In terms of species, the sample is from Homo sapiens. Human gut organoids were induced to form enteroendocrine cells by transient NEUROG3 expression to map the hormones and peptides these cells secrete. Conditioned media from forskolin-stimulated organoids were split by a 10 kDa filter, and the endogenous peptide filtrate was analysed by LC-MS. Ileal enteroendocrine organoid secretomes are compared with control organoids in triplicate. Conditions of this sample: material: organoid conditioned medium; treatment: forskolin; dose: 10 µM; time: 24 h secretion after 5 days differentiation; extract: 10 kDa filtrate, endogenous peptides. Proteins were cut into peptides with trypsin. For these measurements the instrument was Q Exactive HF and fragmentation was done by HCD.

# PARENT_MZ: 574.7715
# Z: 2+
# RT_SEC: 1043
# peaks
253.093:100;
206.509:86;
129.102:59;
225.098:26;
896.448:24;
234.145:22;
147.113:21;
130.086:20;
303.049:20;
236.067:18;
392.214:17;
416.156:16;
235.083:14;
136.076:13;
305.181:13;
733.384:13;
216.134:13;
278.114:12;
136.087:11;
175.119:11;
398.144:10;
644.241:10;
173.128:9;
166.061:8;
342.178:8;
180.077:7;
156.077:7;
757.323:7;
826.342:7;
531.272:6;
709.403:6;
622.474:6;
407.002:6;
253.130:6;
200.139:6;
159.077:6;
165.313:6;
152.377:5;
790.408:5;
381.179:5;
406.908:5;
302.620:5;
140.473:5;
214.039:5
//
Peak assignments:
- y1-H2O+, 129.10
- y1-NH3+, 130.09
- Y immonium, 136.08
- y1+, 147.11
- SA internal, 159.08
- y2-H2O+, 216.13
- a2+, 225.10
- y2+, 234.15
- b2-H2O+, 235.08
- b2+, 253.09
- YN internal, 278.11
- y3+, 305.18
- NNL internal, 342.18
- y4+, 392.21
- b3-H2O+, 398.14
- b3+, 416.16
- b5+, 644.24
- y7+, 733.38
- b6+, 757.32
- b7-H2O+, 826.34
- y8+, 896.45
Best match: DHYNNLSASK
Conf.: confident
Mods: none
Molecular formula: C48H73N15O18
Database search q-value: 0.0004
Protein match: Keratin, type I cytoskeletal 19 (KRT19, P08727)
Protein positions: 389-398
Taxon: Homo sapiens
Specificity: one end was not made by the enzyme